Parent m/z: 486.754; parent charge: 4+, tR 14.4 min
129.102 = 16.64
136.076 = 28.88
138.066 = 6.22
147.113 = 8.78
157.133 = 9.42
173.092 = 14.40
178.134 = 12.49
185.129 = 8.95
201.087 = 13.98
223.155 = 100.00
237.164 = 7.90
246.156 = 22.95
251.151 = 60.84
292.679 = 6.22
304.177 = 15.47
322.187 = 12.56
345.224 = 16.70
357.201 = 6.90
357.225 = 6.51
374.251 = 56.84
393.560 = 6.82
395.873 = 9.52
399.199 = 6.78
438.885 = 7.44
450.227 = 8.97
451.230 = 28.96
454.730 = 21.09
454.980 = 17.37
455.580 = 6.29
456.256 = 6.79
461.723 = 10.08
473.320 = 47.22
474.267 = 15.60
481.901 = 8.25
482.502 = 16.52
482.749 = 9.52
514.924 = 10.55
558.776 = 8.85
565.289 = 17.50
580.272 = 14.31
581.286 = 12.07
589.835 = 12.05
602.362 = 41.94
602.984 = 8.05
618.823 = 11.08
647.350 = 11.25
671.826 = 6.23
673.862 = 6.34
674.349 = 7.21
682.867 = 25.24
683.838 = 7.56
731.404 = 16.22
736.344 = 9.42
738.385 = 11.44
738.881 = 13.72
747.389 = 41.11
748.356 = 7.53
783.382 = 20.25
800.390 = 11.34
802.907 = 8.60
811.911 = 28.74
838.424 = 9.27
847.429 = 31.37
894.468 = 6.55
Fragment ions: 129.10 -> y1-H2O+; 136.08 -> Y immonium; 147.11 -> y1+; 157.13 -> internal-IA-CO; 173.09 -> internal-AE-CO; 185.13 -> internal-IA; 201.09 -> internal-AE; 223.16 -> a2+; 237.16 -> y4++; 251.15 -> b2+; 292.68 -> y5-H2O++; 304.18 -> b3-H2O+; 322.19 -> b3+; 357.20 -> y6-H2O++; 357.23 -> y3-NH3+; 374.25 -> y3+; 393.56 -> y9+++; 451.23 -> b4+; 455.58 -> y11+++; 456.26 -> internal-EVAR; 461.72 -> b8++; 473.32 -> y4+; 482.50 -> p-NH3++++; 482.75 -> p-NH3++++ 13C; 565.29 -> y14+++; 580.27 -> b5+; 589.84 -> y9++; 602.36 -> y5+; 602.98 -> y15+++; 647.35 -> y10++; 671.83 -> b11++; 673.86 -> y11-H2O++; 674.35 -> y11-NH3++; 682.87 -> y11++; 731.40 -> y6+; 736.34 -> b12++; 738.39 -> y12-H2O++; 738.88 -> y12-NH3++; 747.39 -> y12++; 802.91 -> y13-H2O++; 811.91 -> y13++; 838.42 -> y14-H2O++; 847.43 -> y14++; 894.47 -> y7+
Proposed sequence: HIAEEADRKYEEVARK
How sure: 99%
Mods: none; Chemical formula: C83H134N26O28; Explained intensity: 77%; Order taken from the database: A14-R15

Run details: The sample derives from Homo sapiens. Conditions of this sample: clinical group: histologically normal; time: adult; material: natural killer cells; extract: basic reversed-phase peptide fractionation; method: basic reversed-phase fractionation, LTQ Orbitrap Elite; fraction: 16. Peptides were produced with trypsin as the protease. MS2 fragmentation method: HCD.